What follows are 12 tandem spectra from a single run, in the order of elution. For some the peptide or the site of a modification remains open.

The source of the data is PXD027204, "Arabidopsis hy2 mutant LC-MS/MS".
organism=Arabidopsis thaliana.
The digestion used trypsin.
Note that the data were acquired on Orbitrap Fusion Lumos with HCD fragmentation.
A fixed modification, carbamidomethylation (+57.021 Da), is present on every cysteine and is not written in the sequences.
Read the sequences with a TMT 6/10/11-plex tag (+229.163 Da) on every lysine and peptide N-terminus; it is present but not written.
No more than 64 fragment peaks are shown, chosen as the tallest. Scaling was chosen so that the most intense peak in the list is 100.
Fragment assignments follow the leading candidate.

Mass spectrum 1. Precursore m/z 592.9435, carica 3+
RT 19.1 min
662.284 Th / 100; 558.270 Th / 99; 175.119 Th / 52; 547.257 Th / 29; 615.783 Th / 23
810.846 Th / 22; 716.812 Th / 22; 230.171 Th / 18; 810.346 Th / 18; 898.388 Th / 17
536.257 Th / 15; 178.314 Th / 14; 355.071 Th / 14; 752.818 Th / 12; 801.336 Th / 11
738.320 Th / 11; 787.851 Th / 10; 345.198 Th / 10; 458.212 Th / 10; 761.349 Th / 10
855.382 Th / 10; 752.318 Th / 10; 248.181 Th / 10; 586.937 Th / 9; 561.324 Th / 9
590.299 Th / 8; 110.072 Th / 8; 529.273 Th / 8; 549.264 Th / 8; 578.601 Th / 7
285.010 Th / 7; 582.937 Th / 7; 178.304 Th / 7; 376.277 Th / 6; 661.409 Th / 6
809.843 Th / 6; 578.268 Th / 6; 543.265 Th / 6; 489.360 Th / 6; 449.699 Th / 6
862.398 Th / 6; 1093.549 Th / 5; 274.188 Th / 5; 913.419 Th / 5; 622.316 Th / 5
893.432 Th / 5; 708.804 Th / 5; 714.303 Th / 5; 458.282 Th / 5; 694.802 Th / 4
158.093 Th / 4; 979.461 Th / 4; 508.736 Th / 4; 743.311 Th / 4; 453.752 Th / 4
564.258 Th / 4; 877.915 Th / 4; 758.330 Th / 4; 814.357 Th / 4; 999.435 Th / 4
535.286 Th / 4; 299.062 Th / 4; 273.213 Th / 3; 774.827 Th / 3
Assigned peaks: no assignments
Best match: unassigned

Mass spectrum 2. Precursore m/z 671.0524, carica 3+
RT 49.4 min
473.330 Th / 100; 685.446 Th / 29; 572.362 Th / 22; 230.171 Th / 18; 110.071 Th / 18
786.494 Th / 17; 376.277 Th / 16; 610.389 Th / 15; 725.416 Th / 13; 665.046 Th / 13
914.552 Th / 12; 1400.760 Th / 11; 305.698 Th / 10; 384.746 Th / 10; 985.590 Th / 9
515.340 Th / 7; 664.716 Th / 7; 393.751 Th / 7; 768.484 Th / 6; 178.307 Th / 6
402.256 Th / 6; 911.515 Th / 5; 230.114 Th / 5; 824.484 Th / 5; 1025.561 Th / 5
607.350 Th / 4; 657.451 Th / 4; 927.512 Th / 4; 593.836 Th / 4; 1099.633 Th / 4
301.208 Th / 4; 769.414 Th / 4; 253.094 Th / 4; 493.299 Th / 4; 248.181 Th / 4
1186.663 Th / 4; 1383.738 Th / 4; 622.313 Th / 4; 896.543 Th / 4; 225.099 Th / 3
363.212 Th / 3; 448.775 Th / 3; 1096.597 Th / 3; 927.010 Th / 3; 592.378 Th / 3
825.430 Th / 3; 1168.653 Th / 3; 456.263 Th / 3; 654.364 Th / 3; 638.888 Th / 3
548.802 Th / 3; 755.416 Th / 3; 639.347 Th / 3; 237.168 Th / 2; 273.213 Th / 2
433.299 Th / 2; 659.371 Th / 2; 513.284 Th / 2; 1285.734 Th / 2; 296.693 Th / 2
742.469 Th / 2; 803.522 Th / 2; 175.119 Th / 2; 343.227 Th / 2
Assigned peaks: no assignments
Best match: unknown

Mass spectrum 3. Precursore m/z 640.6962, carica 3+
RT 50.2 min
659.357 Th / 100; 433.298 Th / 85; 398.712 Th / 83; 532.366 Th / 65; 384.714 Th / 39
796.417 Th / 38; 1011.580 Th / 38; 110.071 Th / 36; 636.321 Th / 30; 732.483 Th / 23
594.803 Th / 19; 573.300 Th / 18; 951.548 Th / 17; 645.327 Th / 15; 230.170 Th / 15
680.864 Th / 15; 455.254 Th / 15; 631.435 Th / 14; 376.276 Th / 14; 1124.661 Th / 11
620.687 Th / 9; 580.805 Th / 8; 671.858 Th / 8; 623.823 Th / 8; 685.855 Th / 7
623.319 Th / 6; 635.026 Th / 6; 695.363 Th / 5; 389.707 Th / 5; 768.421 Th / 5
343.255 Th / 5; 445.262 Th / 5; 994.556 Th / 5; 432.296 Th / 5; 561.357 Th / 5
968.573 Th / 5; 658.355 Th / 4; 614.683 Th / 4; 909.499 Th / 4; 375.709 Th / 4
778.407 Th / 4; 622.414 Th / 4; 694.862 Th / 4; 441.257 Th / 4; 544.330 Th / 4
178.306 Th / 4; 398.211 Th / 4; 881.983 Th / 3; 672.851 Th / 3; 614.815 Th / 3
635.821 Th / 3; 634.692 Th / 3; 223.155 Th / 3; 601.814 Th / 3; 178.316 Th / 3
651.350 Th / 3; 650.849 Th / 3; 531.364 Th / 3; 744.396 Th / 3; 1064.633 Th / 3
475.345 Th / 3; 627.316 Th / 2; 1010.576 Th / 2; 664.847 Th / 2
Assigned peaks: no assignments
Best match: unknown

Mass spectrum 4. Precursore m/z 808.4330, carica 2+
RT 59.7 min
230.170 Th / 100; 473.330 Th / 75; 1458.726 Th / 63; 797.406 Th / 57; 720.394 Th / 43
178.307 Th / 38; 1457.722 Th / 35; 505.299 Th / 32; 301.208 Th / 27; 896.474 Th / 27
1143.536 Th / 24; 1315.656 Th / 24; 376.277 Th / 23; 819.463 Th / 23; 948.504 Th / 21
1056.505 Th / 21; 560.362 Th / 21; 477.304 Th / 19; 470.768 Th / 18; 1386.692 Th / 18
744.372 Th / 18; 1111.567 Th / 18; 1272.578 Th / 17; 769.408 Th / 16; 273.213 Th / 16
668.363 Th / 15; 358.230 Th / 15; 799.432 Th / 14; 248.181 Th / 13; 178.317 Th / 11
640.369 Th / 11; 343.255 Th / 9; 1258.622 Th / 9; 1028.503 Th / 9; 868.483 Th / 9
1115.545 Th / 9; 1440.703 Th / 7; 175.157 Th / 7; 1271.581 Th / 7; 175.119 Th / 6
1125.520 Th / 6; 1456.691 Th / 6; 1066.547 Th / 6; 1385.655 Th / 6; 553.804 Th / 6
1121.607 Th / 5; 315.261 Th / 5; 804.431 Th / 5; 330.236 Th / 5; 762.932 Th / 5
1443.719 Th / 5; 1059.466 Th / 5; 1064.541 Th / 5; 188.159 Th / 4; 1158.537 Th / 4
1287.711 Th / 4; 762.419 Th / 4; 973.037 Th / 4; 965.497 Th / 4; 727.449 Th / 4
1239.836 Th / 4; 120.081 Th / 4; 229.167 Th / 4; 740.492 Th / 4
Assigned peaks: y1+ +K 376.277, y2+ +P 473.330, y3+ +S 560.362, y4+ +C 720.394, y5+ +V 819.463, y6+ +E 948.504, y7+ +Y 1111.567, y9+ +GF 1315.656, b1+ +A 301.208, b2+ +G 358.230, b3+ +F 505.299, b4+ +Y 668.363, b5+ +E 797.406, b6+ +V 896.474, b7+ +C 1056.505, b8+ +S 1143.536, b8-H2O+ 1125.520, a1+ 273.213, a2+ 330.236, a3+ 477.304, a4+ 640.369, a5+ 769.408, a6+ 868.483, a7+ 1028.503, a8+ 1115.545, precursor-H2O++ 799.432, F immonium 120.081, cleaved tag 230.170
Best match: AGFYEVCSPK
Conf.: 99%
Lower-ranked matches: none close
Bond coverage: 9 of 9; Cleavage: one end was not made by the enzyme

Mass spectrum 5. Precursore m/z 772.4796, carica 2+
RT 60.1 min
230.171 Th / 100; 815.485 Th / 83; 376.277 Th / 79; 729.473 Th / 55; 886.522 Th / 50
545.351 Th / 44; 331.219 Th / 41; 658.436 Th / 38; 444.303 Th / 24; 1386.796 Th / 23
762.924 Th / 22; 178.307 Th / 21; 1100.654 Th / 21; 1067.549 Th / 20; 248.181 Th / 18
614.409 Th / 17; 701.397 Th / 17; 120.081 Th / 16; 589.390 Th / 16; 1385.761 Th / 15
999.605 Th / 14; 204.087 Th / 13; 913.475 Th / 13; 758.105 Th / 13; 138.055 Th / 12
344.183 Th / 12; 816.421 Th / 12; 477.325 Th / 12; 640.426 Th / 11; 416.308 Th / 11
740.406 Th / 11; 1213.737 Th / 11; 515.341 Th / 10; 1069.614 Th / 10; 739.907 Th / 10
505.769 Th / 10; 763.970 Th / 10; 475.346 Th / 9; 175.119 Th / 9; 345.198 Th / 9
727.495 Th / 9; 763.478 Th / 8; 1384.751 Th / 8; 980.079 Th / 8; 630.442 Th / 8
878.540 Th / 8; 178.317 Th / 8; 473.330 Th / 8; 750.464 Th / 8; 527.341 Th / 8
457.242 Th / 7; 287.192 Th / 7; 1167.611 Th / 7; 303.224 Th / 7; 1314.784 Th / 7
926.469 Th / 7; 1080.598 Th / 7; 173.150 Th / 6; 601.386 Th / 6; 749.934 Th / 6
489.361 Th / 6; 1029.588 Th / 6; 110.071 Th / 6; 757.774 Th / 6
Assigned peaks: y1+ +K 376.277, y2+ +V 475.346, y3+ +N 589.390, y5+ +PE 815.485, y6+ +A 886.522, y7+ +I 999.605, y8+ +T 1100.654, y9+ +I 1213.737, b1+ +T 331.219, b2+ +I 444.303, b3+ +T 545.351, b4+ +I 658.436, b5+ +A 729.473, b8+ +PEN 1069.614, b3-H2O+ 527.341, b4-H2O+ 640.426, a1+ 303.224, a2+ 416.308, a4+ 630.442, precursor-H2O++ 763.478, precursor-NH3++ 763.970, cleaved tag 230.171
Best match: TITIAPENVK
Conf.: 99%
Lower-ranked matches: none close
Bond coverage: 8 of 9; Cleavage: one end was not made by the enzyme

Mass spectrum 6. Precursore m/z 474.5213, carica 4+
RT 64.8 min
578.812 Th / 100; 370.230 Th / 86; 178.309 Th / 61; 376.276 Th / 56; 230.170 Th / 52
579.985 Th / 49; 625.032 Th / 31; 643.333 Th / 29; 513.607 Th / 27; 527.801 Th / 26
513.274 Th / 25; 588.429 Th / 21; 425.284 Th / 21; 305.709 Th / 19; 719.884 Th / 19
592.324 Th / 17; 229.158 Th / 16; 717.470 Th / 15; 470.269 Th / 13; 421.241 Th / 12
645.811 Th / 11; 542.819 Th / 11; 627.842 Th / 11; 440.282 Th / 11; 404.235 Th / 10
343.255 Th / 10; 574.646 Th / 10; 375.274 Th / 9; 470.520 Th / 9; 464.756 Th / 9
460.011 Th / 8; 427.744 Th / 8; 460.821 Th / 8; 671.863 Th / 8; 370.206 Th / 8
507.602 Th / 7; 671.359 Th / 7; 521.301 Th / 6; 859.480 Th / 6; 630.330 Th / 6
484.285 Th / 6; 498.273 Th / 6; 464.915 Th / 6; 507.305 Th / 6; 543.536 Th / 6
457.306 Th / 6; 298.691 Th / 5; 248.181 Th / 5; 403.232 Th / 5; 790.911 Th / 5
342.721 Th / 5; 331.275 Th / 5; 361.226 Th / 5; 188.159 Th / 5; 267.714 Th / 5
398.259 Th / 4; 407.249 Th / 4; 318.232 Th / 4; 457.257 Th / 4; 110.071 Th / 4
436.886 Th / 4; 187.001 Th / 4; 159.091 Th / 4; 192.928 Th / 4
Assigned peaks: y1+ +K 376.276, y3+ +LV 588.429, y4++ +E[Cation:Na] 370.230, y5++ +D 427.744, y6++ +L 484.285, y7++ +S 527.801, y8++ +E 592.324, y9++ +A 627.842, y10++ +S 671.359, y11++ +P 719.884, b2+ +AR 457.306, b2++ 229.158, b6++ 421.241, b7++ +S 464.756, b8++ +L 521.301, b9++ +D 578.812, y4-H2O++ 361.226, b2-NH3+ 440.282, b10-NH3++ 645.811, precursor-NH3++++ 470.269, cleaved tag 230.170, precursor-NH3++++ 13C 470.520, y10++ 13C 671.863
Best match: ARPSAESLDELVK plus a sodium ion in place of a proton (+21.982 Da), site not determined
Conf.: 90%
Lower-ranked matches: none close

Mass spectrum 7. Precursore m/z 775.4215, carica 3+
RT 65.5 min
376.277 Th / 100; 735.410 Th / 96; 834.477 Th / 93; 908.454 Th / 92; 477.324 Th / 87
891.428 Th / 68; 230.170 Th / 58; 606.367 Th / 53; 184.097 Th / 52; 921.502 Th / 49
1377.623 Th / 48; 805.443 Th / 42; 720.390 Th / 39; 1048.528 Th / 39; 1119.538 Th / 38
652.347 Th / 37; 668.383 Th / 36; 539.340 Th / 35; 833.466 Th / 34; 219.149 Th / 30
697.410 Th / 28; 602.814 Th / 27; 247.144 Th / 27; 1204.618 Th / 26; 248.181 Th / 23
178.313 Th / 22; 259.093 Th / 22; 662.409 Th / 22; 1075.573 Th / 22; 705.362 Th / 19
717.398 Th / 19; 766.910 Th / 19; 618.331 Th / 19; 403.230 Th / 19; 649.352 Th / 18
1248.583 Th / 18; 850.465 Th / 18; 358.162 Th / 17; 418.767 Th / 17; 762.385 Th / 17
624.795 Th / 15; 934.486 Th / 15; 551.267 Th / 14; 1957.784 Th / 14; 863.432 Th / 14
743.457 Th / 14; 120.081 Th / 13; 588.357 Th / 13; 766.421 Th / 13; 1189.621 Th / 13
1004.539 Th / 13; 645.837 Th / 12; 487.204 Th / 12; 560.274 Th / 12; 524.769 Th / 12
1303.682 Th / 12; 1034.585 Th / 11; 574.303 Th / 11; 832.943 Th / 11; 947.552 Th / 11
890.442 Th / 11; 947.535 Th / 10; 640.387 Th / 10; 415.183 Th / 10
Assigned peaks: y1+ +K 376.277, y2+ +T 477.324, y3+ +Y 640.387, y4+ +G 697.410, y5+ +H[Oxidation] 850.465, y6+ +A 921.502, y7+ +I 1034.585, b3+ +QYQ 649.352, b4+ +A 720.390, b5+ +L 833.466, b8+ +GGG 1004.539, b9+ +A 1075.573, b10+ +N 1189.621, y10-NH3+ 1303.682, y10-NH3++ 652.347, cleaved tag 230.170
Best match: QYQALGGGANTIAH[Oxidation]GYTK
Conf.: 75%
Lower-ranked matches: none close

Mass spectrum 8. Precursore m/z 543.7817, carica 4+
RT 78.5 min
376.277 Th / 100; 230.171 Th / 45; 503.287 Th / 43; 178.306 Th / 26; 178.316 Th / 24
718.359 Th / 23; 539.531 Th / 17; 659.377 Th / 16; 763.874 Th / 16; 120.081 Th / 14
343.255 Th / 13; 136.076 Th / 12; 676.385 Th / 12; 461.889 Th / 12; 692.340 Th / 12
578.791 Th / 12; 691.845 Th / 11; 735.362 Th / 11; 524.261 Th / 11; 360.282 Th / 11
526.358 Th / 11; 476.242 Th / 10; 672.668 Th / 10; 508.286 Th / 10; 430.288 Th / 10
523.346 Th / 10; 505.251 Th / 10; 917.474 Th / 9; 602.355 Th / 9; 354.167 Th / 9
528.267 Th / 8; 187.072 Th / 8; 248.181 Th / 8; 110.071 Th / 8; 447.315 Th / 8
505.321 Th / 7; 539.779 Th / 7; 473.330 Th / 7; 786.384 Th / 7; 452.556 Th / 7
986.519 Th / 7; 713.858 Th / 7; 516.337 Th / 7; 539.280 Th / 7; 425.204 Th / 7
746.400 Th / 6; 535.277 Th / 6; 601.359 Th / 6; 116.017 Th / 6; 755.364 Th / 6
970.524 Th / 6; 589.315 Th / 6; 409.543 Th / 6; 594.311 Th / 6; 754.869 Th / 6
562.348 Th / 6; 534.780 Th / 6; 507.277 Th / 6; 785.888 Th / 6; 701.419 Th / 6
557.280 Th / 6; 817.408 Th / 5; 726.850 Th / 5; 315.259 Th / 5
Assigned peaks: y1+ +K 376.277, y2+ +E 505.321, y5+ +GGG 676.385, y8++ +VE[Cation:Ca]L 528.267, y9++ +T 578.791, y12++ +GNV 713.858, y14++ +GS 785.888, b1+ +L 343.255, b2+ +C 503.287, b3+ +V 602.355, b4+ +G 659.377, b7+ +SGN 917.474, y4-H2O+ 601.359, a1+ 315.259, precursor-H2O++++ 539.280, precursor-NH3++++ 539.531, cleaved tag 230.171, precursor-NH3++++ 13C 539.779, y14++ 13C 786.384
Best match: LCVGSGNVTVELGGGEK, carrying a calcium ion in place of two protons (+37.947 Da) at an undetermined site
Conf.: 90%
Lower-ranked matches: none close

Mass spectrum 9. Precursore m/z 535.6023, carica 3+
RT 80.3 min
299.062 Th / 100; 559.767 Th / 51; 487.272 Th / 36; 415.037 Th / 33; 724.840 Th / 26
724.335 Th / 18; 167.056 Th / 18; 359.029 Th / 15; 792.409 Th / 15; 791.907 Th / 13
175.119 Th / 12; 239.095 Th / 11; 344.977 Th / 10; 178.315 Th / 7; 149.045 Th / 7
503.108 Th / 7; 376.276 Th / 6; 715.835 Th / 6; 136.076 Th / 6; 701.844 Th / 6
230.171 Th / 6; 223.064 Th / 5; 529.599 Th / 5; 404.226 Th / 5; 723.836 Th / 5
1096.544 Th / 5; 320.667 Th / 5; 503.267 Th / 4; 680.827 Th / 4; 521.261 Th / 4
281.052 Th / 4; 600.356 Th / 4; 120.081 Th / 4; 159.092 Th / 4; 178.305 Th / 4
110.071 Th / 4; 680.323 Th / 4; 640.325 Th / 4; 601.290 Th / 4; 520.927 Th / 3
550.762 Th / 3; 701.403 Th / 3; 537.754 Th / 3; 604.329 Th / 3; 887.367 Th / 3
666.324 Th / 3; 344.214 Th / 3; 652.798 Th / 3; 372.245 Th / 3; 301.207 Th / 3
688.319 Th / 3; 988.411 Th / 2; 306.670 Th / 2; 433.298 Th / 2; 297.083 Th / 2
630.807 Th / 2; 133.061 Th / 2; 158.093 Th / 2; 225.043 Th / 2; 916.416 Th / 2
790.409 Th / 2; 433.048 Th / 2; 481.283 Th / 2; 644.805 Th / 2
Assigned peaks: y1+ +R 175.119, y4+ +SAA 404.226, y9++ 559.767, y11++ +AD 652.798, b1+ +A 301.207, b2+ +A 372.245, b3+ +D 487.272, b4+ +L 600.356, b5+ +T 701.403, y1-NH3+ 158.093, y7-NH3+ 887.367, y8-NH3+ 988.411, y9-H2O++ 550.762, precursor-H2O+++ 529.599, Y immonium 136.076, W immonium 159.092, cleaved tag 230.171
Best match: AADLTYWESAAR, carrying a sodium ion in place of a proton (+21.982 Da) at an undetermined site
Conf.: 90%
Lower-ranked matches: none close

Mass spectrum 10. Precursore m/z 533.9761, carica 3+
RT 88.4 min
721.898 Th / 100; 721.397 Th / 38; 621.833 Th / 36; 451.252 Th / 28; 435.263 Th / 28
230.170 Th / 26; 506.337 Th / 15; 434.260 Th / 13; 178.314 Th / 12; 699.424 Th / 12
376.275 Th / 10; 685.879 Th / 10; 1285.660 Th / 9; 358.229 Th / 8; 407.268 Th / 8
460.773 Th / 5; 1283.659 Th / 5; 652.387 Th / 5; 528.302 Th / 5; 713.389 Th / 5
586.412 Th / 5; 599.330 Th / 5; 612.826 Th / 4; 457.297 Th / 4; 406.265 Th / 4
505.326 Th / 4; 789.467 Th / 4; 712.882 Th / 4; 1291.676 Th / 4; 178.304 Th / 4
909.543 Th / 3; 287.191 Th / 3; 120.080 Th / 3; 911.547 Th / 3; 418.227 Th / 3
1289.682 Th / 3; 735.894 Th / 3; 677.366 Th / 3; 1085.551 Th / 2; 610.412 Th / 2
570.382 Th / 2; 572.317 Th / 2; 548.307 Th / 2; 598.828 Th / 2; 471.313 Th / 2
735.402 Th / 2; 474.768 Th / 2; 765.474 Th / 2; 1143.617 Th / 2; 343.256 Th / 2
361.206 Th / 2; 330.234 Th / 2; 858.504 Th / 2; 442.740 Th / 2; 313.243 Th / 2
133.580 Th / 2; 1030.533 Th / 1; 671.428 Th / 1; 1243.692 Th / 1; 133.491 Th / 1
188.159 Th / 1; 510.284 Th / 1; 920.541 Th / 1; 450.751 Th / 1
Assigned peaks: y1+ +K 376.275, y2+ +E 505.326, y3+ +F 652.387, y4+ +I 765.474, y6+ +E[Cation:Na]N 1030.533, y7+ +I 1143.617, y7++ 572.317, b1+ +Q 358.229, b2+ +V 457.297, b3+ +I 570.382, b4+ +E[Cation:Na] 721.397, a1+ 330.234, precursor-NH3+++ 528.302, F immonium 120.080, cleaved tag 230.170
Best match: QVIENIFEK, carrying a sodium ion in place of a proton (+21.982 Da) at an undetermined site
Conf.: 90%
Lower-ranked matches: none close

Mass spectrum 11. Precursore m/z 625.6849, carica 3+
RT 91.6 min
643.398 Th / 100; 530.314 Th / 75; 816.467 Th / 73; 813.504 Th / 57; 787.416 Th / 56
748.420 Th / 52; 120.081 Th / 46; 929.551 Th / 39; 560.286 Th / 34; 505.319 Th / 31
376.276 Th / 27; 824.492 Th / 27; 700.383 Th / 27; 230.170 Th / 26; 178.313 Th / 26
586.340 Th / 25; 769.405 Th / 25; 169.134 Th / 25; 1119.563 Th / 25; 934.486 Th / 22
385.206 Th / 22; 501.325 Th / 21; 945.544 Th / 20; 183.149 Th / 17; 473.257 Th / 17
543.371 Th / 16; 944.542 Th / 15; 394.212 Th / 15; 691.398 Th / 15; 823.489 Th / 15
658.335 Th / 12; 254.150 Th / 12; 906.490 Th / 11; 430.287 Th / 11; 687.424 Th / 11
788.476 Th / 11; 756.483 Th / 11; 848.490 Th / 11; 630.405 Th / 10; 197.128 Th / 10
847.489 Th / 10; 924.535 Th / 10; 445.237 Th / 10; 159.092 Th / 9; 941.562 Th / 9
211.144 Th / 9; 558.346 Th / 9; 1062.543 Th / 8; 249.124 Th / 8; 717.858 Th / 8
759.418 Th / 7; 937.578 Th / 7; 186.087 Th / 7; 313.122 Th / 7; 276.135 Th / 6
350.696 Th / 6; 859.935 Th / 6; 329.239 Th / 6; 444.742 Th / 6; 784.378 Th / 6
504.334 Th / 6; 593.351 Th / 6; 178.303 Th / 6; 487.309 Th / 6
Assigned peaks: y1+ +K 376.276, y3+ +D[Dehydrated]G 530.314, y4+ +L 643.398, y5+ +L 756.483, y6+ +G 813.504, y7+ +Q 941.562, b2+ +EN 473.257, b3+ +I 586.340, b4+ +N 700.383, b5+ +S 787.416, b6+ +F 934.486, b7+ +Q 1062.543, b8+ +G 1119.563, y7-NH3+ 924.535, b5-H2O+ 769.405, a3+ 558.346, a5+ 759.418, a6+ 906.490, internal QG 186.087, internal FQ 276.135, F immonium 120.081, cleaved tag 230.170
Best match: ENINSFQGLLD[Dehydrated]GK
Conf.: 90%
Lower-ranked matches: none close
Bond coverage: 10 of 12

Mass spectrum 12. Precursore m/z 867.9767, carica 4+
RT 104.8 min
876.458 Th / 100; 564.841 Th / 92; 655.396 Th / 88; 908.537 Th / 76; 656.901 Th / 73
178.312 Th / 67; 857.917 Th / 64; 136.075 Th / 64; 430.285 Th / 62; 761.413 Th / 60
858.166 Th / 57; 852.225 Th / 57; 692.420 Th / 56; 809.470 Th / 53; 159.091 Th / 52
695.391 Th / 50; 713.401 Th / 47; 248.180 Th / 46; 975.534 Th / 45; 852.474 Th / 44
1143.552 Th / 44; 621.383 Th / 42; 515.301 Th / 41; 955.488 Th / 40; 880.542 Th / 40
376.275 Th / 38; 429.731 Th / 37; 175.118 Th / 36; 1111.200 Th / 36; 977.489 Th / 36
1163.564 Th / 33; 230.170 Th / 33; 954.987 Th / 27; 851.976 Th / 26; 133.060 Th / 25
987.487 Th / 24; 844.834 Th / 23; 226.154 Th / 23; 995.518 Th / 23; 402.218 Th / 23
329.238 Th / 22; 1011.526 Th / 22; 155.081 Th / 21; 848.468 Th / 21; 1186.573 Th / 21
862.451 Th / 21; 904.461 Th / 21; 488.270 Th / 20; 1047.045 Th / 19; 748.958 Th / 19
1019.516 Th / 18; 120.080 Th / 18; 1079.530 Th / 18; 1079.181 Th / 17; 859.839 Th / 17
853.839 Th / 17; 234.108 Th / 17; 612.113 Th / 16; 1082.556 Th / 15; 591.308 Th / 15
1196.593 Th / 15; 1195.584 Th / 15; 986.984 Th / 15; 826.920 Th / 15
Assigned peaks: y1+ +K 376.275, y16++ 986.984, b6++ 564.841, b7++ +L 621.383, b8++ +A 656.901, b9++ +A 692.420, b10++ +L 748.958, y5-NH3+ 862.451, y16-CH4SO++ 954.987, precursor-CH4SO++++ 851.976, cleaved tag 230.170, precursor-CH4SO++++ 13C 852.225, precursor-CH4SO++++ 13C2 852.474, y16-CH4SO++ 13C 955.488, y16++ 13C 987.487
Best match: KANLQDLAALTGGEVITDELGM[Oxidation]NLEK with a sodium ion in place of a proton (+21.982 Da) (unlocalised)
Conf.: 40%
Lower-ranked matches: none close